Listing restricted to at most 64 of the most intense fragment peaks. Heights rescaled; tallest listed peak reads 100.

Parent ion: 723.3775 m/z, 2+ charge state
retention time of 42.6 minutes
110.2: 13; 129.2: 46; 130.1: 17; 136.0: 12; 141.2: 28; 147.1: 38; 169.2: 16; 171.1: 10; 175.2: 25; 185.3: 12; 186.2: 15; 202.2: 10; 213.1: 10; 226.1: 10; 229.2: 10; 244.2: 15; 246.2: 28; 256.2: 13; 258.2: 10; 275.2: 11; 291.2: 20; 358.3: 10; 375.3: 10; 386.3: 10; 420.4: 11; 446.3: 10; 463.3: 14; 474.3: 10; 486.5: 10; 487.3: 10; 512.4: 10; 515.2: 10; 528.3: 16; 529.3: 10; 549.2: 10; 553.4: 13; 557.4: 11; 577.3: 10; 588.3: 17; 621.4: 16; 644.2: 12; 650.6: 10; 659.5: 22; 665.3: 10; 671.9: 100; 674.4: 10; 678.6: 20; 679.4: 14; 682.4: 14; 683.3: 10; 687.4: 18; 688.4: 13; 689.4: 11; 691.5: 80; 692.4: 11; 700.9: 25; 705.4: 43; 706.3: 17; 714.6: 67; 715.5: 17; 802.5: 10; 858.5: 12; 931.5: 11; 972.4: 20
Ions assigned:
mz,ion
714.6,prec-H2O 2+
129.2,y1-H2O
147.1,y1
246.2,y2
972.4,b9
256.2,b2-NH3
644.2,b5
931.5,y9
674.4,y6
515.2,b4
375.3,y3
229.2,y2-NH3
386.3,b3
474.3,y4
802.5,y8
Peptide matches:
#1 K[+57.0215]SLEEAGAEVEVK - 75%
#2 another sequence or form - 25%
Measured neutral mass: 1444.740 Da

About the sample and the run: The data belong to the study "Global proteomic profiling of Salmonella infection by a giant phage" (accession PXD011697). Sample details: organism: Salmonella enterica serovar Typhimurium; material: cells; medium: M9CA medium with glucose. The peptides come from proteins digested with trypsin. Instrument = Orbitrap Fusion Lumos. Low-resolution MS/MS; allow 0.5 m/z on fragment masses.